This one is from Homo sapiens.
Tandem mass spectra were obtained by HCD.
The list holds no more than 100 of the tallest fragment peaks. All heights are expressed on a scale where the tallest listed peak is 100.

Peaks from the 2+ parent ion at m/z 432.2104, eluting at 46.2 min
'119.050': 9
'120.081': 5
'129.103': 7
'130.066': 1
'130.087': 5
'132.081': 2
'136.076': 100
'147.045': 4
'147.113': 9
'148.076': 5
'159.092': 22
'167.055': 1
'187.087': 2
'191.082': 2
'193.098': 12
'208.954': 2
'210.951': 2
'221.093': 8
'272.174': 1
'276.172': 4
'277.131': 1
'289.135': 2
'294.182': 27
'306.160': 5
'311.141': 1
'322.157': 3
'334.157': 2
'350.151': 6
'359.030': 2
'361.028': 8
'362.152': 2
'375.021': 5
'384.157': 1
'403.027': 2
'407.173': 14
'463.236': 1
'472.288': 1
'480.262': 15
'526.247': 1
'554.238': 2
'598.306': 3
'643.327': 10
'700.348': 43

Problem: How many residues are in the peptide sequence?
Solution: The peptide is 6 residues long.

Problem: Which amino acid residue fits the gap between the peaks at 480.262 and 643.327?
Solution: Observed 163.065, residue mass 163.063, matched to tyrosine (Y).

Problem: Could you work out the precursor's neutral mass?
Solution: Applying (m/z − 1.00728) × 2 yields 862.406 Da.

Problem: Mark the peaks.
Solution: 147.113: y1, 294.182: y2, 480.262: y3, 643.327: y4, 700.348: y5, 221.093: b2, 384.157: b3, 129.103: y1-H2O, 130.087: y1-NH3, 276.172: y2-H2O, 463.236: y3-NH3, 193.098: a2, 306.160: internal WF-CO, 322.157: internal YW-CO, 334.157: internal WF, 350.151: internal YW, 407.173: internal GYW, 554.238: internal GYWF, 120.081: imm(F), 136.076: imm(Y), 159.092: imm(W)

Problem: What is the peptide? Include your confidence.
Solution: YGYWFK
Assignment confidence: almost certain, 98%

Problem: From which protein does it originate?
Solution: Sialic acid-binding Ig-like lectin 10 (SIGLEC10, Q96LC7), residues 57 to 62; it is shared, with other genes numbering 2.

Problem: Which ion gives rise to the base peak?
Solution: m/z 136.076 corresponds to imm(Y), i.e. the immonium ion of tyrosine.

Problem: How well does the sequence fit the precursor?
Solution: The m/z should be 432.2080 in theory, so the error is +5.6 ppm.